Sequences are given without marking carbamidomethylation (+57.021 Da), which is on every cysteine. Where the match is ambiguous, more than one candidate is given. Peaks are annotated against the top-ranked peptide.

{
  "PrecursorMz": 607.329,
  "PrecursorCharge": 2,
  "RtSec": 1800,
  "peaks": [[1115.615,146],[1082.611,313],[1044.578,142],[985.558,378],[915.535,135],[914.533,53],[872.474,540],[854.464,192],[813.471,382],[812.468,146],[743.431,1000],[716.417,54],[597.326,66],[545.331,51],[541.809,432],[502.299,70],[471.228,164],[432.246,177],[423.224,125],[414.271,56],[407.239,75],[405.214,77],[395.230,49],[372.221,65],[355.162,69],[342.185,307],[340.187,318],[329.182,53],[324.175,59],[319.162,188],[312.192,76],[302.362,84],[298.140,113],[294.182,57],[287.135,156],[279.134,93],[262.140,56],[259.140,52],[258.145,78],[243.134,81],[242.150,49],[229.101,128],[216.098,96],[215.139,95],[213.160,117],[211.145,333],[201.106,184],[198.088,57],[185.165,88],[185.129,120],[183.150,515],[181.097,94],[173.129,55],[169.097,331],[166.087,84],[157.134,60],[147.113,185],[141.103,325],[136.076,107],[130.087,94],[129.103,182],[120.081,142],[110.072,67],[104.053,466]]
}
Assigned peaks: imm. M at 104.053 | y_1-H2O at 129.103 | y_1-NH3 at 130.087 | y_1 at 147.113 | internal PI-CO at 183.150 | a_2 at 201.106 | internal PI at 211.145 | internal TI at 215.139 | b_2 at 229.101 | internal IE at 243.134 | y_2 at 262.140 | internal PTI-H2O at 294.182 | internal PTI at 312.192 | y_3 at 319.162 | b_3-H2O at 324.175 | internal PIE at 340.187 | b_3 at 342.185 | y_7^2 at 372.221 | y_4 at 432.246 | b_4 at 471.228 | y_10^2 at 541.809 | y_5 at 545.331 | internal PTIIGD at 597.326 | y_7 at 743.431 | y_8-H2O at 854.464 | y_8 at 872.474 | y_9 at 985.558 | y_10 at 1082.611
Putative peptide: MPIEPTIIGDK, probability 99%
Elemental formula: C54H92N12O17S; Calculated monoisotopic mass: 1212.6424 Da; Backbone bonds with an ion: 9 of 10; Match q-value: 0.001; Observed mass: 1212.643 Da

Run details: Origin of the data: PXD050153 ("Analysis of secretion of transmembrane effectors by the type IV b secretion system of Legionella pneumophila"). The biological material was derived from Legionella pneumophila. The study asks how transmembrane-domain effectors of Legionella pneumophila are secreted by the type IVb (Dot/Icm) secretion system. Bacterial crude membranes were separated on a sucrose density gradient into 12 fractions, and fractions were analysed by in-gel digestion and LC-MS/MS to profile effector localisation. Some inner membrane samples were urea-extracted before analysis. Digested with trypsin. The instrument was Q Exactive, and the fragmentation method was HCD.